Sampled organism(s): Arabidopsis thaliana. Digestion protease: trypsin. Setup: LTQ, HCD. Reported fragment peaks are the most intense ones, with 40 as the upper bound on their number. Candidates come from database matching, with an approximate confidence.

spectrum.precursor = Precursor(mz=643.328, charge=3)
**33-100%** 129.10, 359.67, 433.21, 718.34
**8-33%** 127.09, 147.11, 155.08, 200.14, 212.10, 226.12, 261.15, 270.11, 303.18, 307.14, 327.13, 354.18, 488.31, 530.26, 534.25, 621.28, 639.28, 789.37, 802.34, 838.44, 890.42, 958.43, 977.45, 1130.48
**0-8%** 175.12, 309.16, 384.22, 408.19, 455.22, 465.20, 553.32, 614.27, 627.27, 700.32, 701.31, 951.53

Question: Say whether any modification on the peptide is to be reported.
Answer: Modifications to report: none.

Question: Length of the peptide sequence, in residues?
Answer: A total of 19 residues.

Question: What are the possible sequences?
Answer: {"AKPQQPSTLSTAPSGSENK": "secure"}

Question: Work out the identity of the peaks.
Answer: 147.11 y1; 261.15 y2; 534.25 y5; 621.28 y6; 718.34 y7; 359.67 y7++; 789.37 y8; 890.42 y9; 977.45 y10; 200.14 b2; 838.44 b8; 951.53 b9; 129.10 y1-H2O; 700.32 y7-H2O; 701.31 y7-NH3; 354.18 internal PQQ
Probably co-isolated: GPGDGVYSGSTC[Carbamidomethyl]K [z=2] - 155.08 b2; 212.10 b3; 307.14 y2; 327.13 b4; 408.19 y3; 639.28 y6; 802.34 y7; 958.43 y9; 1130.48 y11